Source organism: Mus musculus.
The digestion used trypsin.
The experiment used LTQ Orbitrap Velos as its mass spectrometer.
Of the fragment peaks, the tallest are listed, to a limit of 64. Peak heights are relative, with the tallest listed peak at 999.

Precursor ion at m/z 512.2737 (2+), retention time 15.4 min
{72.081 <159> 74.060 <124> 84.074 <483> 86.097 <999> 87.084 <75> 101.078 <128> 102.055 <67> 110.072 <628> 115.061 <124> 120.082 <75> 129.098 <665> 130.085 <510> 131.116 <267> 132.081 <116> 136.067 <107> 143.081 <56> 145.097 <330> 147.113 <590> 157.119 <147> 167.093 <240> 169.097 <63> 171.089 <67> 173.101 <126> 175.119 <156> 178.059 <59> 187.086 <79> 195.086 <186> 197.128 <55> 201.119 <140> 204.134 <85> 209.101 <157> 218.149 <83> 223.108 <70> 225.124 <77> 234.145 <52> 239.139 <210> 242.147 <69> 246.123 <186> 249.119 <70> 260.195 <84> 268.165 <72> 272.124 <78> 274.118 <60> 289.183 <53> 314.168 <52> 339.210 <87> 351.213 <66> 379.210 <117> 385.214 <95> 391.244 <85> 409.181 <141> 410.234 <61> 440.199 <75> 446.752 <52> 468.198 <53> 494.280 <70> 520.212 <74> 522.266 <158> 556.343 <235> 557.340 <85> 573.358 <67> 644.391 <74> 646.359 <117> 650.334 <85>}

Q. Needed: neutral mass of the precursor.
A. By the relation M = (m/z − 1.00728) × 2, M is 1022.533 Da.

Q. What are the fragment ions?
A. immonium L/I at 86.097; immonium H at 110.072; y1-NH3 at 130.085; y1 at 147.113; y2 at 218.149; a2 at 246.123; int PGL at 268.165; b2 at 274.118; y3 at 289.183; a4 at 440.199; b4 at 468.198; y6 at 556.343

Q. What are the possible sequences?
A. SWGHPGLAAK
ID confidence: near certain

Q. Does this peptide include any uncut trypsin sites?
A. None were missed.

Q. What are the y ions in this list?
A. y1, y2, y3 and y6.

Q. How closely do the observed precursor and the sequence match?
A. The calculated m/z equals 512.2722; accordingly, the error equals +3.0 ppm.

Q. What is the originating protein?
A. Retbindin (Rtbdn, Q8QZY4), residues 38 to 47.